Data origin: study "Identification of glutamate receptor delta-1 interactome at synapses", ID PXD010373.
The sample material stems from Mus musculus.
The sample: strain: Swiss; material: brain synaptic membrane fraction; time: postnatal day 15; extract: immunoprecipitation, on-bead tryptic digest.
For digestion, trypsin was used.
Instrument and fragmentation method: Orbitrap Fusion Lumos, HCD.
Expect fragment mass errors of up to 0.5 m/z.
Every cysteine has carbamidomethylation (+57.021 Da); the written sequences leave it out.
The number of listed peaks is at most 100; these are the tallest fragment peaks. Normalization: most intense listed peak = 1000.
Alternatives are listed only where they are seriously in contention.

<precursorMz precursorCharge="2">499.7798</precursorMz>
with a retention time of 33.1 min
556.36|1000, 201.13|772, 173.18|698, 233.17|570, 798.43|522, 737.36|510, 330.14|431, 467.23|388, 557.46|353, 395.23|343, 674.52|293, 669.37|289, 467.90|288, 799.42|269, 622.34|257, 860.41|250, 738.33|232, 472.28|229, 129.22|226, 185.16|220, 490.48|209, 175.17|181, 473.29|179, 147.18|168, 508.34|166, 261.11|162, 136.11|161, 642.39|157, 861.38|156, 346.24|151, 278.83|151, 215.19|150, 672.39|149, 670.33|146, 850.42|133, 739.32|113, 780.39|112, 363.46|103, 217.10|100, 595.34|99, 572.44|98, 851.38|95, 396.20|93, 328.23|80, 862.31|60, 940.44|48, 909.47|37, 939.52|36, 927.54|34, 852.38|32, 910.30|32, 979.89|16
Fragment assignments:
147.18  y1
173.18  a2
201.13  b2
278.83  y5²⁺
328.23  y3-H2O
330.14  b3
346.24  y3
556.36  y5
557.46  y5 isotope
669.37  y6
670.33  y6 isotope
798.43  y7
799.42  y7 isotope
909.47  y8-H2O
927.54  y8
Call: AEELPLAQK
Reliability: 99%
Modifications: none
Chemical formula: C44H75N11O15
Precursor mass error: +0.6 ppm
Bond coverage: 6 of 8
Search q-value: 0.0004
Taxon: Mus musculus